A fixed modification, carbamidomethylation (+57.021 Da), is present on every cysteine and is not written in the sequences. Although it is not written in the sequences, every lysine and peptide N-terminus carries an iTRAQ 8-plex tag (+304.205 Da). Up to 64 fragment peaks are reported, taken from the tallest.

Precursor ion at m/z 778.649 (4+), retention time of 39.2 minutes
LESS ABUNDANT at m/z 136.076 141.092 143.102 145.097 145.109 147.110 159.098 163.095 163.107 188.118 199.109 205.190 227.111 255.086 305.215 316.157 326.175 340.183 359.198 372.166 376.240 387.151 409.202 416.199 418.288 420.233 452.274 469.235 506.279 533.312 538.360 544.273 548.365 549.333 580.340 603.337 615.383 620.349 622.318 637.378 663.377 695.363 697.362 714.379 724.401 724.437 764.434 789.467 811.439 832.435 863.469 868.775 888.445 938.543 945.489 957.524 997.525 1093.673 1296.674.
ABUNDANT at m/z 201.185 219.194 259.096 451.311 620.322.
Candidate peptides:
1. SNNPLDTATPEIEEVSEVASSGEK: fairly confident, 90%
Matched intensity: 24%
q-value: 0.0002
Protein match: Lunapark zinc ribbon domain-containing protein (Ahy_B06g085482, A0A444YUP8)
Taxon: Arachis hypogaea
Order not fixed by the main ion series: S1-N2, P4-D6, T7-E14, V15-A19, G22-E23
Peaks accounted for: 451.311: y1; 637.378: y3; 724.401: y4; 811.439: y5; 1296.674: y10; 506.279: b2; 620.322: b3; 945.489: b6; 620.349: y3-NH3; 340.183: internal PEI

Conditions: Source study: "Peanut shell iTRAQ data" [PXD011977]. In terms of species, the sample is from Arachis hypogaea. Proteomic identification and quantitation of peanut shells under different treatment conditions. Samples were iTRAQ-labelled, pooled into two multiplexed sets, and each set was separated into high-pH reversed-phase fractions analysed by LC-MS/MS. Recorded for this sample: run type: fraction series; material: shell; extract: high-pH reversed-phase peptide fraction; itraq channels: mixed treatment conditions. The proteins had been digested by trypsin. Run on TripleTOF 5600.